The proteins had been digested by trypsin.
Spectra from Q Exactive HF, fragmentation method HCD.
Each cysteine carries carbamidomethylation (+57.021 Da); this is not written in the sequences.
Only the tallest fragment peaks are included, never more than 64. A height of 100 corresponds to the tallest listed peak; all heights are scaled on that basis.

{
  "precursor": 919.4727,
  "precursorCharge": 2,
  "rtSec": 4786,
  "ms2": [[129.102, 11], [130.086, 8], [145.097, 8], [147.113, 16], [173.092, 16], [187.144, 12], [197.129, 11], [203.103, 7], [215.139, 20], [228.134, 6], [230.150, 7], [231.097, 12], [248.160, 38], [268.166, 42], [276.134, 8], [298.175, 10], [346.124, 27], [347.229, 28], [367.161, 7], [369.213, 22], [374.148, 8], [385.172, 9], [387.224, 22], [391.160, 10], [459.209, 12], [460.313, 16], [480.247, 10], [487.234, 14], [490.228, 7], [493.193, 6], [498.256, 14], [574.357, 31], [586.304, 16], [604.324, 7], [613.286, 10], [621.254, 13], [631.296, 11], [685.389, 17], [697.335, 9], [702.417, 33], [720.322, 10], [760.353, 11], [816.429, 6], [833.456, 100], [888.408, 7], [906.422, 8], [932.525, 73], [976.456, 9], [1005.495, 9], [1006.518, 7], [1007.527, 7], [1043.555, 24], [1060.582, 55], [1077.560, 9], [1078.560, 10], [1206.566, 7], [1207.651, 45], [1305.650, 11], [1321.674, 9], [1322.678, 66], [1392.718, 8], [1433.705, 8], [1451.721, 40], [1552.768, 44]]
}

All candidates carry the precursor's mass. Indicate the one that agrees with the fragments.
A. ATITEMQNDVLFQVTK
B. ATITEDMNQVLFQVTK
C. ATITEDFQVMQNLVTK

C - ATITEDFQVMQNLVTK.

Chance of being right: 0.99
Explained peaks: 129.102 -> y1-H2O; 130.086 -> y1-NH3; 145.097 -> a2; 147.113 -> y1; 173.092 -> b2; 187.144 -> int. TI-CO; 197.129 -> int. TI-H2O; 203.103 -> int. TE-CO; 215.139 -> int. TI; 228.134 -> int. QV; 230.150 -> y2-H2O; 231.097 -> int. TE; 248.160 -> y2; 268.166 -> b3-H2O; 276.134 -> int. FQ; 346.124 -> int. TED; 347.229 -> y3; 369.213 -> b4-H2O; 374.148 -> int. MQN; 387.224 -> b4; 391.160 -> int. DFQ; 459.209 -> int. ITED; 460.313 -> y4; 487.234 -> int. QVMQ; 490.228 -> int. DFQV; 493.193 -> int. TEDF; 498.256 -> b5-H2O; 574.357 -> y5; 604.324 -> y10^2; 613.286 -> b6-H2O; 631.296 -> b6; 685.389 -> y6-NH3; 702.417 -> y6; 760.353 -> b7-H2O; 816.429 -> y7-NH3; 833.456 -> y7; 888.408 -> b8-H2O; 906.422 -> b8; 932.525 -> y8; 1005.495 -> b9; 1043.555 -> y9-NH3; 1060.582 -> y9; 1207.651 -> y10; 1305.650 -> y11-NH3; 1322.678 -> y11; 1433.705 -> y12-H2O; 1451.721 -> y12; 1552.768 -> y13